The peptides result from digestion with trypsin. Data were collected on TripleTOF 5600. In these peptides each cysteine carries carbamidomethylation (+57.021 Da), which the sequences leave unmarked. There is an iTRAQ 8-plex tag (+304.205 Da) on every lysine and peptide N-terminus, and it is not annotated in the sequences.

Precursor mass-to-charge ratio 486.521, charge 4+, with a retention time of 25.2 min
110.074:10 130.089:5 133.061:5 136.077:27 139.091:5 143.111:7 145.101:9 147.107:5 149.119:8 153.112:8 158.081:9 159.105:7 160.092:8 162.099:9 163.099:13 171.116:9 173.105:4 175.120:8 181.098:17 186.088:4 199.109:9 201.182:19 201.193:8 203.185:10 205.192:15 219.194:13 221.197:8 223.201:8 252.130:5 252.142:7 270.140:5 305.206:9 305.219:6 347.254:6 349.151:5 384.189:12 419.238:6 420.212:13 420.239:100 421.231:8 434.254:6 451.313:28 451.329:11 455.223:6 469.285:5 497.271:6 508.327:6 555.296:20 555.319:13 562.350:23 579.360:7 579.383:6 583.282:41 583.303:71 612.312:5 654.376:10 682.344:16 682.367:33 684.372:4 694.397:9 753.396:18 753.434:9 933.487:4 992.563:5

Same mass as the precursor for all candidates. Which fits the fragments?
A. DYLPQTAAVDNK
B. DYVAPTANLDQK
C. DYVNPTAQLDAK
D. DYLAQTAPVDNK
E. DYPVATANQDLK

The answer is DYVAPTANLDQK, option B. b and y ion matches: 3 for A, 8 for B, 4 for C, 3 for D and 4 for E.

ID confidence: 0.99
Marked peaks: {"420.239": "b1", "583.303": "b2", "682.367": "b3", "451.313": "y1", "136.077": "imm(Y)", "562.350": "y2-NH3", "753.396": "b4", "555.319": "a2", "654.376": "a3", "694.397": "y3", "497.271": "int(PTANL)", "579.383": "y2", "992.563": "y6", "933.487": "b6-H2O", "186.088": "int(AN)"}